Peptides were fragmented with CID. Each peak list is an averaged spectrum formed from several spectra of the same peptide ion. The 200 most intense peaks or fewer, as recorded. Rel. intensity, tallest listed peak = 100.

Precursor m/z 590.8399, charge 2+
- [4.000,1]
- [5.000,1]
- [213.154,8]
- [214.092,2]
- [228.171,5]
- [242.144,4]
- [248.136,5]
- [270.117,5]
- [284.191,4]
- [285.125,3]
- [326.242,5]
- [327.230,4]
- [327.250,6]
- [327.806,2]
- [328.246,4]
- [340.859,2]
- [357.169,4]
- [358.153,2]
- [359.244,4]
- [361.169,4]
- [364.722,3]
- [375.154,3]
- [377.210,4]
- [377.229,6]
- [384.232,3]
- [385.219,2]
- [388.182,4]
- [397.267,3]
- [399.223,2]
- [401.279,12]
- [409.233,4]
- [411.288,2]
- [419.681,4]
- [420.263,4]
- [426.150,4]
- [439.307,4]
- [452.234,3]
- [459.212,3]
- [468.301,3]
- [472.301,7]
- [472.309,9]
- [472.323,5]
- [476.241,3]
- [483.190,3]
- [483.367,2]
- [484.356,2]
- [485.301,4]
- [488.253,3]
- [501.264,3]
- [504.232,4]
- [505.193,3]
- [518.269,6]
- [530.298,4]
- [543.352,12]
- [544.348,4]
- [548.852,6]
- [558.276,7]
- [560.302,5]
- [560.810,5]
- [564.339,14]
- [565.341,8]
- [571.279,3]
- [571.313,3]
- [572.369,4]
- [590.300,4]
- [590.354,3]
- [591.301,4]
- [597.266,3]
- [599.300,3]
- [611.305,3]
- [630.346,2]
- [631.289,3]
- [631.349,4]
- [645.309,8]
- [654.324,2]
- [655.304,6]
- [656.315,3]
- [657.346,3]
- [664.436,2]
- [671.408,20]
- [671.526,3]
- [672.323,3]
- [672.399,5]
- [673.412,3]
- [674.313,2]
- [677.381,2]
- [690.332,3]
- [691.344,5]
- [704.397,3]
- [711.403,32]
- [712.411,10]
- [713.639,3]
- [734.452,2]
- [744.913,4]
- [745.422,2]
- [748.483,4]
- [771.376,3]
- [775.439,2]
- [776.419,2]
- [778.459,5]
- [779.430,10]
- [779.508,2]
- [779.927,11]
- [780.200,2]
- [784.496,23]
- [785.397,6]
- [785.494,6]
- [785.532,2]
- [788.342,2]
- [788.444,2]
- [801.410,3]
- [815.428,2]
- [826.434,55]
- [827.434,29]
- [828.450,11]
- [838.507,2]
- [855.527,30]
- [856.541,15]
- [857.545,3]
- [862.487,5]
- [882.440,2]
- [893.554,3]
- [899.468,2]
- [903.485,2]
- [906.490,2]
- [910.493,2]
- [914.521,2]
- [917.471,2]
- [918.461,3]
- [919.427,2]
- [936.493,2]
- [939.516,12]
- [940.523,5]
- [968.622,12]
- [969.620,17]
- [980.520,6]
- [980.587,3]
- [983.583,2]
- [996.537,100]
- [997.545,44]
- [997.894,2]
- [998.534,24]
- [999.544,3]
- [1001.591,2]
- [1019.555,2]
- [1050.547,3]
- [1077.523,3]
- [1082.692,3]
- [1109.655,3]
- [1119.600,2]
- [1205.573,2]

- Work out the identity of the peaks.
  {"401.279": "y3 +LLR", "564.339": "y4 +Y", "711.403": "y5 +F", "826.434": "y6 +D", "939.516": "y7 +L", "996.537": "y8 +G", "242.144": "b3 +AIG", "452.234": "b5-H2O", "599.300": "b6-H2O", "284.191": "IGL internal", "399.223": "IGLD internal", "565.341": "y4 isotope", "712.411": "y5 isotope", "827.434": "y6 isotope", "828.450": "y6 2nd isotope", "940.523": "y7 isotope", "997.545": "y8 isotope", "998.534": "y8 2nd isotope", "999.544": "y8 3rd isotope"}

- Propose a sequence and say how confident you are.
  * AIGLDFYLLR (0.99)

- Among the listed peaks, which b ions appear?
  b3.